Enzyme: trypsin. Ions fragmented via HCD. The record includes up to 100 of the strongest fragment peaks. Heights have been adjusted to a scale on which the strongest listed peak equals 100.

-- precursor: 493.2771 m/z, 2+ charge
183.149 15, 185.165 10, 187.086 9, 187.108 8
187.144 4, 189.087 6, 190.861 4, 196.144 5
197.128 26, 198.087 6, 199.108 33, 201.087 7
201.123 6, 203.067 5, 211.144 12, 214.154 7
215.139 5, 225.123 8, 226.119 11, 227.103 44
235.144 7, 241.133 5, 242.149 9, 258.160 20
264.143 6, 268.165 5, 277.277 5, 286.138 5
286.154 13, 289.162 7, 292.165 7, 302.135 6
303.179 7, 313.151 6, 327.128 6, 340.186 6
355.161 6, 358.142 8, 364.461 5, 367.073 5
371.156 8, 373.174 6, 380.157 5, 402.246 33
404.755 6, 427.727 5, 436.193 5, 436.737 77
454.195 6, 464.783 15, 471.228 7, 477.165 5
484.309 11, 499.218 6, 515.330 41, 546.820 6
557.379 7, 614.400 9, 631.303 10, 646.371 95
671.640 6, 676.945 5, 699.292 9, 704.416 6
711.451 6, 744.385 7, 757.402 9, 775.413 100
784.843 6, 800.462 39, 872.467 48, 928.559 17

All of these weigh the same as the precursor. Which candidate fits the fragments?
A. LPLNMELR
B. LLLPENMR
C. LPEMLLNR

Result: C, LPEMLLNR.

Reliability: secure
Peak identities: 183.149 [a2]; 199.108 [int. PE-CO]; 211.144 [b2]; 227.103 [int. PE]; 289.162 [y2]; 340.186 [b3]; 358.142 [int. PEM]; 402.246 [y3]; 427.727 [y7-H2O++]; 436.737 [y7++]; 471.228 [b4]; 515.330 [y4]; 646.371 [y5]; 757.402 [y6-H2O]; 775.413 [y6]; 872.467 [y7]